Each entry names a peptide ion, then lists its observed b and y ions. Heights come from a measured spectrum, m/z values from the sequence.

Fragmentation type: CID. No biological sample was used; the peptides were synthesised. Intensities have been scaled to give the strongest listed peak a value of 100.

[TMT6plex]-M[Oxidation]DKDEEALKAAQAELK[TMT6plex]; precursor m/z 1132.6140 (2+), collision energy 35
[376.276,23] [y1]
[377.206,12] [b1]
[489.360,22] [y2]
[620.328,19] [b3]
[636.398,1] [y10^2]
[653.332,6] [b9^2]
[689.440,9] [y4]
[735.354,1] [b4]
[765.440,1] [y12^2]
[788.398,2] [b12^2]
[817.498,6] [y5]
[823.917,1] [b13^2]
[864.397,2] [b5]
[887.001,2] [y14^2]
[888.535,3] [y6]
[944.980,4] [b15^2]
[959.572,2] [y7]
[993.440,2] [b6]
[1064.477,4] [b7]
[1087.667,71] [y8]
[1177.561,100] [b8]
[1200.751,3] [y9]
[1271.788,1] [y10]
[1376.693,1] [b10]
[1400.831,1] [y11]
[1447.730,1] [b11]
[1575.789,2] [b12]
[1644.901,10] [y13]
[1646.826,2] [b13]
[1775.868,2] [b14]
[1888.022,6] [y15]
[1888.952,14] [b15]

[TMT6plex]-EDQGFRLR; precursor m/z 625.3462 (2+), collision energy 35
[288.203,3] [y2]
[359.213,14] [b1]
[388.730,9] [y6^2]
[444.304,1] [y3]
[446.243,6] [y7^2]
[474.240,100] [b2]
[481.748,8] [b6^2]
[538.290,21] [b7^2]
[591.373,2] [y4]
[602.298,13] [b3]
[648.394,3] [y5]
[659.320,3] [b4]
[776.453,60] [y6]
[806.388,3] [b5]
[891.480,10] [y7]
[962.489,4] [b6]
[1075.573,10] [b7]

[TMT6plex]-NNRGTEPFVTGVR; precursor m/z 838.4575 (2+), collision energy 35
[331.209,3] [y3]
[344.213,5] [b1]
[388.227,1] [y7^2]
[432.257,5] [y4]
[451.238,4] [b6^2]
[452.748,2] [y8^2]
[458.256,6] [b2]
[499.764,2] [b7^2]
[531.325,4] [y5]
[573.299,13] [b8^2]
[609.833,3] [y11^2]
[614.357,16] [b3]
[622.833,12] [b9^2]
[666.855,20] [y12^2]
[671.379,5] [b4]
[673.357,7] [b10^2]
[678.393,6] [y6]
[701.867,23] [b11^2]
[751.402,24] [b12^2]
[772.426,12] [b5]
[775.446,100] [y7]
[901.469,78] [b6]
[904.489,5] [y8]
[998.522,1] [b7]
[1005.536,4] [y9]
[1062.558,24] [y10]
[1145.590,6] [b8]
[1218.659,2] [y11]
[1244.658,7] [b9]
[1332.702,2] [y12]
[1345.706,3] [b10]
[1501.796,30] [b12]

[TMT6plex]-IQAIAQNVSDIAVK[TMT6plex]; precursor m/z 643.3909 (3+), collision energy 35
[330.236,3] [y4^2]
[343.254,9] [b1]
[376.276,100] [y1]
[387.750,5] [y5^2]
[471.313,3] [b2]
[475.344,83] [y2]
[542.350,5] [b3]
[546.381,64] [y3]
[601.851,3] [y9^2]
[637.369,7] [y10^2]
[655.434,22] [b4]
[659.465,7] [y4]
[726.471,10] [b5]
[729.430,16] [y12^2]
[774.492,5] [y5]
[854.530,7] [b6]
[861.524,16] [y6]
[968.573,2] [b7]
[1067.641,5] [b8]
[1269.700,3] [b10]

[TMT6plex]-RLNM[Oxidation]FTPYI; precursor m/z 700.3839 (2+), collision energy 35
[392.218,50] [y3]
[504.779,38] [b6^2]
[634.837,100] [b8^2]
[1008.550,62] [b6]

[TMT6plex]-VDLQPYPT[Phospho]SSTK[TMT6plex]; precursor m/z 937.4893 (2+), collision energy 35
[329.239,28] [b1]
[376.276,21] [y1]
[444.266,44] [b2]
[477.323,6] [y2]
[546.762,2] [y7^2]
[557.350,21] [b3]
[564.355,9] [y3]
[595.289,2] [y8^2]
[651.387,42] [y4]
[659.318,4] [y9^2]
[685.408,100] [b4]
[715.860,9] [y10^2]
[773.374,11] [y11^2]
[782.461,5] [b5]
[832.401,26] [y5]
[929.454,16] [y6]
[945.524,22] [b6]
[1042.577,2] [b7]
[1092.518,39] [y7]
[1189.570,36] [y8]
[1310.623,4] [b9]
[1317.629,4] [y9]
[1430.713,9] [y10]
[1498.703,6] [b11]
[1545.740,2] [y11]

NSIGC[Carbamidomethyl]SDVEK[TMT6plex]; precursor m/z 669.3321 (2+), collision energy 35
[202.082,3] [b2]
[315.166,25] [b3]
[372.188,4] [b4]
[376.276,47] [y1]
[403.727,2] [y5^2]
[483.742,2] [y6^2]
[505.318,68] [y2]
[512.253,12] [y7^2]
[532.218,5] [b5]
[568.795,57] [y8^2]
[604.387,23] [y3]
[612.311,9] [y9^2]
[619.250,10] [b6]
[719.414,26] [y4]
[734.277,15] [b7]
[806.446,39] [y5]
[833.346,14] [b8]
[962.388,16] [b9]
[966.476,14] [y6]
[1023.498,100] [y7]
[1136.582,4] [y8]

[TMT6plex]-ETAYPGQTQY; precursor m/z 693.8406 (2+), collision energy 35
[310.140,3] [y2]
[359.213,5] [b1]
[411.187,8] [y3]
[460.260,10] [b2]
[531.298,100] [b3]
[539.246,11] [y4]
[596.267,3] [y5]
[791.414,1] [b5]
[848.435,2] [b6]
[856.384,15] [y7]
[976.494,21] [b7]
[1077.541,9] [b8]

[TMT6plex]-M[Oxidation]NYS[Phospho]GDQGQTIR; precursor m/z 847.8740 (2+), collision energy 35
[288.203,2] [y2]
[377.206,9] [b1]
[389.251,8] [y3]
[437.723,1] [y8^2]
[491.249,4] [b2]
[517.309,4] [y4]
[574.331,13] [y5]
[602.753,3] [y10^2]
[654.312,11] [b3]
[659.775,31] [y11^2]
[702.389,100] [y6]
[817.416,63] [y7]
[821.310,18] [b4]
[874.438,48] [y8]
[878.332,3] [b5]
[993.359,45] [b6]
[1041.436,7] [y9]
[1121.417,7] [b7]
[1178.439,2] [b8]
[1204.499,5] [y10]
[1306.497,3] [b9]
[1318.542,5] [y11]
[1407.545,1] [b10]
[1520.629,5] [b11]

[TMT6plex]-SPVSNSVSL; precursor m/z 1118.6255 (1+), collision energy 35
[513.323,20] [b3]
[519.277,1] [y5]
[600.355,12] [b4]
[606.309,2] [y6]
[714.398,31] [b5]
[801.430,54] [b6]
[802.430,41] [y8]
[900.499,100] [b7]
[987.531,62] [b8]

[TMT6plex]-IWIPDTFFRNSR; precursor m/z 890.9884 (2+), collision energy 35
[343.254,19] [b1]
[376.194,9] [y3]
[464.243,3] [y7^2]
[529.334,34] [b2]
[532.295,2] [y4]
[570.283,3] [y9^2]
[626.825,1] [y10^2]
[642.418,50] [b3]
[679.363,2] [y5]
[703.395,5] [b9^2]
[719.865,6] [y11^2]
[739.470,2] [b4]
[760.417,4] [b10^2]
[803.933,14] [b11^2]
[826.432,16] [y6]
[854.497,100] [b5]
[927.480,72] [y7]
[955.545,1] [b6]
[1042.506,2] [y8]
[1102.613,2] [b7]
[1139.559,24] [y9]
[1249.682,2] [b8]
[1252.643,3] [y10]
[1405.783,6] [b9]
[1438.723,8] [y11]
[1519.826,2] [b10]
[1606.858,5] [b11]